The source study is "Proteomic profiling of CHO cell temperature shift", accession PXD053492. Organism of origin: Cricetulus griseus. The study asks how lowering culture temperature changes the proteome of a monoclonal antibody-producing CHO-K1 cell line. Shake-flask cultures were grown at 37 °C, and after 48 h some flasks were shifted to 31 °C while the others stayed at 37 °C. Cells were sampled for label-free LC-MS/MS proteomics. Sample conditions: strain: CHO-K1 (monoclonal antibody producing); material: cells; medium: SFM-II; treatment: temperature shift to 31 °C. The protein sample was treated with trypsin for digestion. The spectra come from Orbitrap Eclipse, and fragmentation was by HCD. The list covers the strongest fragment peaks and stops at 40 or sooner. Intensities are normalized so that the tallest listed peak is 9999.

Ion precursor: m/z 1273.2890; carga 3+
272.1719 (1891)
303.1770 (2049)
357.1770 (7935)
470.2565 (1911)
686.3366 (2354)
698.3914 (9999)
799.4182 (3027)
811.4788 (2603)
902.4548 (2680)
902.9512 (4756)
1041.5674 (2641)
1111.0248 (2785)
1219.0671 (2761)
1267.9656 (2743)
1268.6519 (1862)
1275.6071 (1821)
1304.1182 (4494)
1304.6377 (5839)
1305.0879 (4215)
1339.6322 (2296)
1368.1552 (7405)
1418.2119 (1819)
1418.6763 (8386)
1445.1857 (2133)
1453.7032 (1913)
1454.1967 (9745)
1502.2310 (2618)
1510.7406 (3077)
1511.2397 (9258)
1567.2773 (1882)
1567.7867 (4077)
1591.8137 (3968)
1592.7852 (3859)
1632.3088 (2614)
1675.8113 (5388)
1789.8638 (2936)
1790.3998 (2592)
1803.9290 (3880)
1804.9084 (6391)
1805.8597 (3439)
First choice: LQDISELLATGAGLSESEAEPDGEHNITELPQAVAGR
Estimated probability: 90%
Could also be: -
Precursor mass error: -5.3 ppm; Explained intensity: 32%; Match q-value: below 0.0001; Precursor neutral mass: 3816.845 Da
Interpreted peaks:
698.3914,y7
357.1770,b3
902.9512,y17++ isotope
1591.8137,y15
799.4182,b7
902.4548,y17++
1041.5674,y10
811.4788,y8
686.3366,b6
1445.1857,y29-NH3++
303.1770,y3
1453.7032,y29++
470.2565,b4
1275.6071,b25++